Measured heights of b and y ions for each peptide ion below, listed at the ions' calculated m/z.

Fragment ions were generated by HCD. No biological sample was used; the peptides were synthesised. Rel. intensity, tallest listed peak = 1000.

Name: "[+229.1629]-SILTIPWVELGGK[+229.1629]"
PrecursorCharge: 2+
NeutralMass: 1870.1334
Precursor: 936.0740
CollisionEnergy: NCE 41
peaks:
  - [317.202, 580, "b1"]
  - [376.276, 150, "y1"]
  - [430.286, 630, "b2"]
  - [433.297, 180, "y2"]
  - [490.319, 410, "y3"]
  - [543.370, 760, "b3"]
  - [603.403, 330, "y4"]
  - [644.418, 1000, "b4"]
  - [732.445, 240, "y5"]
  - [757.502, 210, "b5"]
  - [831.514, 170, "y6"]
  - [854.555, 10, "b6"]
  - [1017.593, 60, "y7"]
  - [1040.634, 10, "b7"]
  - [1114.646, 400, "y8"]
  - [1227.730, 20, "y9"]
  - [1328.778, 10, "y10"]

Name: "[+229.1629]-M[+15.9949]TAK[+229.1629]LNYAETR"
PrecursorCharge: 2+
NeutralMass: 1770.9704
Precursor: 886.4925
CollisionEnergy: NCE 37
peaks:
  - [175.119, 620, "y1"]
  - [276.167, 1000, "y2"]
  - [377.206, 100, "b1"]
  - [405.209, 80, "y3"]
  - [476.246, 130, "y4"]
  - [612.351, 60, "y8++"]
  - [639.310, 190, "y5"]
  - [647.869, 790, "y9++"]
  - [698.393, 340, "y10++"]
  - [748.913, 100, "b9++"]
  - [753.353, 160, "y6"]
  - [866.437, 250, "y7"]
  - [1223.695, 190, "y8"]
  - [1294.732, 420, "y9"]
  - [1395.779, 290, "y10"]

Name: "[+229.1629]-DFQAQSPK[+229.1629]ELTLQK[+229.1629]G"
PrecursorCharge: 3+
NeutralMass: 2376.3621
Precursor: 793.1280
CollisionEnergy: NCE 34
peaks:
  - [345.197, 1000, "b1"]
  - [433.297, 428, "y2"]
  - [492.266, 357, "b2"]
  - [561.356, 357, "y3"]
  - [620.324, 643, "b3"]
  - [674.440, 286, "y4"]
  - [680.885, 214, "b8++"]
  - [691.361, 428, "b4"]
  - [736.466, 786, "y9++"]
  - [745.406, 571, "b9++"]
  - [775.488, 428, "y5"]
  - [779.982, 428, "y10++"]
  - [801.948, 286, "b10++"]
  - [819.420, 500, "b5"]
  - [844.011, 143, "y11++"]
  - [852.472, 286, "b11++"]
  - [879.530, 214, "y12++"]
  - [888.572, 214, "y6"]
  - [906.452, 357, "b6"]
  - [909.014, 143, "b12++"]
  - [943.559, 71, "y13++"]
  - [973.043, 143, "b13++"]
  - [1017.093, 214, "y14++"]
  - [1017.614, 286, "y7"]
  - [1471.925, 71, "y9"]